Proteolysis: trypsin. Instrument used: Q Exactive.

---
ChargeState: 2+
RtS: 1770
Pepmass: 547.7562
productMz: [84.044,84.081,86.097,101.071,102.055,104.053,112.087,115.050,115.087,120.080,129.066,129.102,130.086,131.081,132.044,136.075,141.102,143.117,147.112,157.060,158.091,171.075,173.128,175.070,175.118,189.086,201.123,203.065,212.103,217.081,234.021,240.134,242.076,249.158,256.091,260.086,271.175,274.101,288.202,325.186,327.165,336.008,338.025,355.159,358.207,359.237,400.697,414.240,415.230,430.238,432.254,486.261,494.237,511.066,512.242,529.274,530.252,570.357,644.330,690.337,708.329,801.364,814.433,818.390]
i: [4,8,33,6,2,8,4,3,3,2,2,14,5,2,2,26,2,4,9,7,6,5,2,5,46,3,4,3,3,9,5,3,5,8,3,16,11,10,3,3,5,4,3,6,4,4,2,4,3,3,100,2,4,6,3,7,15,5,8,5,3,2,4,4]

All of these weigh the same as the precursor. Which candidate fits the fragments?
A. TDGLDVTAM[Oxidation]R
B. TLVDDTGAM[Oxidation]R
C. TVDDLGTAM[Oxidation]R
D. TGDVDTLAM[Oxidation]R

Chosen: A (TDGLDVTAM[Oxidation]R).

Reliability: 95%
Peaks accounted for: imm L/I (86.097), imm M (104.053), imm R-NH3 (112.087), y1-NH3 (158.091), y1 (175.118), a2 (189.086), b2 (217.081), b3-H2O (256.091), b3 (274.101), y4-CH4SO (430.238), y4 (494.237), y6-CH4SO (644.330), y6 (708.329), y8-CH4SO (814.433)